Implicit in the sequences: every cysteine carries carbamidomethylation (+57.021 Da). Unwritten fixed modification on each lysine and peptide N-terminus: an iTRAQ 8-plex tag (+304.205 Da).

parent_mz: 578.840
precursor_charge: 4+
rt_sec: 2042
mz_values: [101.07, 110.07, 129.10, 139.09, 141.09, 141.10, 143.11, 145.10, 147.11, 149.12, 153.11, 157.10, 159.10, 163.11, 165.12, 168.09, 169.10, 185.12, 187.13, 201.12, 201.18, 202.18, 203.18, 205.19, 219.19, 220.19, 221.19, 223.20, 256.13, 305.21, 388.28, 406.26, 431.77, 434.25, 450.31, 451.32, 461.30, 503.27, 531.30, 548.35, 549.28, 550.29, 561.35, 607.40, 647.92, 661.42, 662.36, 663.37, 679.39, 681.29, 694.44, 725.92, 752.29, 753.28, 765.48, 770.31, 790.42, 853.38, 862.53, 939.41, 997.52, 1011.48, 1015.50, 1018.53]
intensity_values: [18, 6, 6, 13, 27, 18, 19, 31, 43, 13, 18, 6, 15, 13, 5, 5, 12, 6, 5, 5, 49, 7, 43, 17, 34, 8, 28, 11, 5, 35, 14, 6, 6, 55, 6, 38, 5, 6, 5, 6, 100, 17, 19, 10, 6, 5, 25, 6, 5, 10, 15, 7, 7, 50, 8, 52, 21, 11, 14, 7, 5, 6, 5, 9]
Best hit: EDLQLDKPASGVK - 0.99
Elemental formula: C81[13C]21H174N25[15N]3O31 | Monoisotopic mass: 2311.3515 Da | Matched intensity: 35% | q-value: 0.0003 | Precursor neutral mass: 2311.331 Da | Residues the ladder does not order: L5-D6, G11-V12
Peaks accounted for: 451.32 y1; 607.40 y3; 694.44 y4; 765.48 y5; 862.53 y6; 431.77 y6^2; 647.92 y7^2; 434.25 b1; 549.28 b2; 662.36 b3; 790.42 b4; 1018.53 b6; 725.92 b7^2; 406.26 a1; 256.13 internal PAS; 661.42 internal LDK; 101.07 imm. Q; 305.21 cleaved tag

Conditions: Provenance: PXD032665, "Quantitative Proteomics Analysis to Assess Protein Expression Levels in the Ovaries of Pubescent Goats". The origin of the sample is Capra hircus. Sample conditions: strain: Anhui white goat; material: ovary; itraq mix: prepubertal and pubertal ovaries. Protease used: trypsin. MS/MS acquired on Q Exactive HF.